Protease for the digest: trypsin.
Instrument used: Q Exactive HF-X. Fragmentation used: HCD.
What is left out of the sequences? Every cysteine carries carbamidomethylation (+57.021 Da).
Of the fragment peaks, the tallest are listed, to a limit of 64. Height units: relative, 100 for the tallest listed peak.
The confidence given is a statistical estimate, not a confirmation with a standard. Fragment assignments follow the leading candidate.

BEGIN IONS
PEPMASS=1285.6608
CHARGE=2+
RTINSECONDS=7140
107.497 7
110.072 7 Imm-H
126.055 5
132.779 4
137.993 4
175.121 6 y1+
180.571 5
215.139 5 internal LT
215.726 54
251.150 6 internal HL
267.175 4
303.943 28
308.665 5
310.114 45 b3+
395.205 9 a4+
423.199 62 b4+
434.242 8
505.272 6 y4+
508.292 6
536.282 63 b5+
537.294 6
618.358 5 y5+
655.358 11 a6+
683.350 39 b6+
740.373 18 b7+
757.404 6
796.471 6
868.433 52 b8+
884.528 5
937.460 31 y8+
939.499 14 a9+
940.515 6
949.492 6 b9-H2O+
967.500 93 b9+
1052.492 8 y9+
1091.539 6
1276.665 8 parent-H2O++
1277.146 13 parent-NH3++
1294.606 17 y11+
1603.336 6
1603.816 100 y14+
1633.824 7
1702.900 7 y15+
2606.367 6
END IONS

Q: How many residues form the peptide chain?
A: Its length is 23 residues.

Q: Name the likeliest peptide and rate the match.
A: DGHLLFGQVPLVEIDGMMLTQTR 0.99

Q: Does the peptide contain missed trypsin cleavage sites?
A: Zero missed sites.